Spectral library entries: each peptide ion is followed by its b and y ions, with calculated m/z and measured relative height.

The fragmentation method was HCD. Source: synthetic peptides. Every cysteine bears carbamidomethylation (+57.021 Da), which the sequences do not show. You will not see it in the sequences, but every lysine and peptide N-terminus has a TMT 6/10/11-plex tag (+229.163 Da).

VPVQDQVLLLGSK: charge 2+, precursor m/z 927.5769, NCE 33
329.239 (I=1.00) [b1]
376.276 (I=0.09) [y1]
426.291 (I=0.02) [b2]
463.308 (I=0.08) [y2]
520.329 (I=0.32) [y3]
525.360 (I=0.05) [b3]
633.413 (I=0.17) [y4]
653.418 (I=0.03) [b4]
746.497 (I=0.11) [y5]
763.461 (I=0.07) [y12 2+]
768.445 (I=0.10) [b5]
859.581 (I=0.11) [y6]
896.504 (I=0.03) [b6]
958.650 (I=0.03) [y7]
995.572 (I=0.04) [b7]
1086.708 (I=0.06) [y8]
1108.656 (I=0.03) [b8]
1201.735 (I=0.03) [y9]
1221.740 (I=0.03) [b9]
1329.794 (I=0.02) [y10]
1334.824 (I=0.02) [b10]
1525.915 (I=0.08) [y12]

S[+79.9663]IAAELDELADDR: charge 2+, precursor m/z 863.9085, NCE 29
175.119 (I=0.49) [y1]
290.146 (I=1.00) [y2]
397.169 (I=0.33) [b1]
405.173 (I=0.06) [y3]
476.210 (I=0.07) [y4]
510.253 (I=0.04) [b2]
581.290 (I=0.17) [b3]
589.294 (I=0.15) [y5]
652.327 (I=0.13) [b4]
718.337 (I=0.49) [y6]
781.369 (I=0.14) [b5]
833.364 (I=0.09) [y7]
894.453 (I=0.08) [b6]
946.448 (I=0.15) [y8]
1009.480 (I=0.18) [b7]
1075.490 (I=0.12) [y9]
1138.523 (I=0.05) [b8]
1146.527 (I=0.16) [y10]
1217.564 (I=0.22) [y11]
1251.607 (I=0.03) [b9]
1322.644 (I=0.03) [b10]
1330.649 (I=0.16) [y12]
1437.671 (I=0.13) [b11]
1552.698 (I=0.08) [b12]

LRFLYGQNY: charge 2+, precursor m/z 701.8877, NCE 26
182.081 (I=0.08) [y1]
296.124 (I=0.23) [y2]
343.254 (I=0.04) [b1]
380.258 (I=0.03) [b4 2+]
424.183 (I=0.03) [y3]
461.789 (I=0.11) [b5 2+]
481.204 (I=0.05) [y4]
490.300 (I=0.07) [b6 2+]
554.329 (I=0.41) [b7 2+]
611.351 (I=1.00) [b8 2+]
644.267 (I=0.05) [y5]
646.424 (I=0.03) [b3]
757.352 (I=0.01) [y6]
759.508 (I=0.11) [b4]
904.420 (I=0.02) [y7]
922.571 (I=0.18) [b5]
979.593 (I=0.12) [b6]
1060.521 (I=0.06) [y8]
1107.651 (I=0.29) [b7]
1221.694 (I=0.06) [b8]

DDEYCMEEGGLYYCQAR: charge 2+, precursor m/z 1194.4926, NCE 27
175.119 (I=0.24) [y1]
246.156 (I=0.06) [y2]
345.197 (I=0.37) [b1]
460.224 (I=1.00) [b2]
534.245 (I=0.15) [y4]
589.267 (I=0.32) [b3]
697.309 (I=0.13) [y5]
752.330 (I=0.31) [b4]
860.372 (I=0.16) [y6]
912.361 (I=0.22) [b5]
973.456 (I=0.07) [y7]
1043.401 (I=0.12) [b6]
1087.499 (I=0.38) [y9]
1172.444 (I=0.30) [b7]
1216.542 (I=0.23) [y10]
1301.486 (I=0.30) [b8]
1345.584 (I=0.10) [y11]
1415.529 (I=0.07) [b10]
1528.613 (I=0.10) [b11]
1636.655 (I=0.07) [y13]
1691.677 (I=0.06) [b12]
1928.761 (I=0.07) [y15]

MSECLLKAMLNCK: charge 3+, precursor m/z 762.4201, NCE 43
361.211 (I=0.91) [b1]
376.276 (I=1.00) [y1]
448.243 (I=0.40) [b2]
536.306 (I=0.72) [y2]
577.285 (I=0.59) [b3]
650.349 (I=0.92) [y3]
660.875 (I=0.93) [b7 2+]
661.888 (I=0.32) [y7 2+]
696.393 (I=0.64) [b8 2+]
718.430 (I=0.12) [y8 2+]
737.316 (I=0.88) [b4]
761.913 (I=0.41) [b9 2+]
763.433 (I=0.58) [y4]
774.972 (I=0.09) [y9 2+]
818.455 (I=0.14) [b10 2+]
850.400 (I=0.68) [b5]
854.987 (I=0.07) [y10 2+]
875.477 (I=0.17) [b11 2+]
894.474 (I=0.42) [y5]
919.509 (I=0.07) [y11 2+]
963.025 (I=0.12) [y12 2+]
963.484 (I=0.62) [b6]
965.511 (I=0.61) [y6]
1320.742 (I=0.06) [b7]
1322.769 (I=0.05) [y7]
1391.779 (I=0.04) [b8]

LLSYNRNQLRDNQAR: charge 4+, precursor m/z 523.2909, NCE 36
175.119 (I=1.00) [y1]
246.156 (I=0.26) [y2]
343.254 (I=0.81) [b1]
374.215 (I=0.16) [y3]
380.196 (I=0.07) [y6 2+]
424.229 (I=0.10) [y10 3+]
436.738 (I=0.24) [y7 2+]
456.338 (I=0.74) [b2]
462.243 (I=0.10) [y11 3+]
488.258 (I=0.59) [y4]
488.793 (I=0.27) [b6 2+]
496.626 (I=0.23) [b10 3+]
500.768 (I=0.23) [y8 2+]
534.969 (I=0.69) [b11 3+]
543.370 (I=0.96) [b3]
545.608 (I=0.09) [y13 3+]
545.814 (I=0.27) [b7 2+]
557.789 (I=0.50) [y9 2+]
572.983 (I=0.31) [b12 3+]
583.303 (I=0.26) [y14 3+]
603.284 (I=0.29) [y5]
609.843 (I=0.43) [b8 2+]
615.669 (I=0.29) [b13 3+]
639.348 (I=0.34) [b14 3+]
666.385 (I=0.11) [b9 2+]
706.434 (I=0.10) [b4]
817.909 (I=0.01) [y13 2+]
820.477 (I=0.04) [b5]

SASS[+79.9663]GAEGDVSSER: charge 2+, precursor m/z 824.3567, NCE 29
175.119 (I=0.50) [y1]
317.202 (I=0.20) [b1]
388.239 (I=0.23) [b2]
391.194 (I=0.10) [y3]
475.271 (I=0.11) [b3]
478.226 (I=0.15) [y4]
577.294 (I=1.00) [y5]
749.342 (I=0.30) [y7]
770.328 (I=0.09) [b6]
878.385 (I=0.08) [y8]
899.371 (I=0.10) [b7]
1006.444 (I=0.48) [y10]
1071.419 (I=0.27) [b9]

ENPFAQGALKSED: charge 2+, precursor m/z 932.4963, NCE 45
359.213 (I=1.00) [b1]
473.256 (I=0.89) [b2]
570.308 (I=0.27) [b3]
707.377 (I=0.27) [y4]
717.377 (I=0.33) [b4]
788.414 (I=0.18) [b5]
820.461 (I=0.09) [y5]
891.498 (I=0.05) [y6]
916.473 (I=0.07) [b6]
948.520 (I=0.13) [y7]
973.494 (I=0.11) [b7]
1044.531 (I=0.08) [b8]

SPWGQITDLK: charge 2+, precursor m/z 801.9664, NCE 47
317.202 (I=1.00) [b1]
376.276 (I=0.65) [y1]
414.255 (I=0.06) [b2]
489.360 (I=0.85) [y2]
600.334 (I=0.17) [b3]
604.387 (I=0.18) [y3]
657.356 (I=0.26) [b4]
705.434 (I=0.21) [y4]
785.414 (I=0.26) [b5]
818.518 (I=0.08) [y5]
898.498 (I=0.03) [b6]
946.577 (I=0.02) [y6]
1003.599 (I=0.06) [y7]
1114.573 (I=0.04) [b8]
1189.678 (I=0.01) [y8]
1286.731 (I=0.02) [y9]

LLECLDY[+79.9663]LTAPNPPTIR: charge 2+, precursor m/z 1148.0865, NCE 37
175.119 (I=0.33) [y1]
288.203 (I=0.10) [y2]
343.254 (I=0.90) [b1]
389.251 (I=0.03) [y3]
456.338 (I=0.51) [b2]
486.303 (I=0.09) [y4]
583.356 (I=1.00) [y5]
585.381 (I=0.54) [b3]
697.399 (I=0.05) [y6]
745.412 (I=0.25) [b4]
794.452 (I=0.59) [y7]
858.496 (I=0.13) [b5]
865.489 (I=0.22) [y8]
966.537 (I=0.17) [y9]
973.523 (I=0.48) [b6]
1079.621 (I=0.11) [y10]
1216.552 (I=0.15) [b7]
1322.650 (I=0.15) [y11]
1329.636 (I=0.10) [b8]
1430.684 (I=0.06) [b9]
1437.677 (I=0.06) [y12]
1501.721 (I=0.07) [b10]
1550.761 (I=0.04) [y13]
1710.792 (I=0.04) [y14]
1712.817 (I=0.03) [b12]
1839.835 (I=0.02) [y15]
1952.919 (I=0.03) [y16]

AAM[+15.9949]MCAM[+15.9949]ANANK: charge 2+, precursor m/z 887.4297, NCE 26
301.207 (I=1.00) [b1]
372.244 (I=1.00) [b2]
376.276 (I=1.00) [y1]
490.319 (I=1.00) [y2]
519.280 (I=0.50) [b3]
561.356 (I=0.50) [y3]
650.320 (I=0.50) [b4]
675.399 (I=0.50) [y4]
746.436 (I=1.00) [y5]
881.388 (I=0.50) [b6]
1124.539 (I=0.50) [y8]

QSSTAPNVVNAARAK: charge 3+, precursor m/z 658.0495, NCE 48
302.211 (I=0.02) [y3 2+]
337.729 (I=0.03) [y4 2+]
358.229 (I=0.92) [b1]
373.248 (I=0.09) [y5 2+]
376.276 (I=0.65) [y1]
430.269 (I=0.05) [y6 2+]
445.261 (I=0.41) [b2]
447.313 (I=0.66) [y2]
479.803 (I=0.04) [y7 2+]
529.338 (I=0.03) [y8 2+]
532.293 (I=0.40) [b3]
603.414 (I=0.04) [y3]
633.341 (I=0.76) [b4]
634.885 (I=0.25) [y10 2+]
670.404 (I=0.06) [y11 2+]
674.451 (I=0.07) [y4]
704.378 (I=1.00) [b5]
745.488 (I=0.06) [y5]
763.418 (I=0.02) [b13 2+]
764.444 (I=0.03) [y13 2+]
807.960 (I=0.05) [y14 2+]
859.531 (I=0.14) [y6]
915.473 (I=0.34) [b7]
958.600 (I=0.14) [y7]
1014.542 (I=0.06) [b8]
1057.668 (I=0.04) [y8]
1171.711 (I=0.06) [y9]
1268.764 (I=0.29) [y10]
1339.801 (I=0.05) [y11]

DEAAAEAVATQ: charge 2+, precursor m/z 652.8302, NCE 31
147.076 (I=0.82) [y1]
248.124 (I=0.66) [y2]
319.161 (I=0.11) [y3]
345.197 (I=0.32) [b1]
474.240 (I=0.05) [b2]
545.277 (I=0.10) [b3]
616.314 (I=0.31) [b4]
687.351 (I=0.34) [b5]
816.394 (I=0.58) [b6]
887.431 (I=1.00) [b7]
986.499 (I=0.50) [b8]
1057.536 (I=0.26) [b9]
1158.584 (I=0.05) [b10]

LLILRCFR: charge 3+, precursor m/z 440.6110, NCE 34
175.119 (I=0.29) [y1]
241.613 (I=0.01) [y3 2+]
319.663 (I=0.03) [y4 2+]
322.187 (I=0.12) [y2]
343.254 (I=0.46) [b1]
376.205 (I=0.05) [y5 2+]
419.807 (I=0.14) [b5 2+]
432.747 (I=0.04) [y6 2+]
456.338 (I=1.00) [b2]
482.218 (I=0.31) [y3]
489.289 (I=0.19) [y7 2+]
499.823 (I=0.09) [b6 2+]
569.422 (I=0.48) [b3]
638.319 (I=0.01) [y4]
682.506 (I=0.07) [b4]
751.403 (I=0.02) [y5]
864.487 (I=0.02) [y6]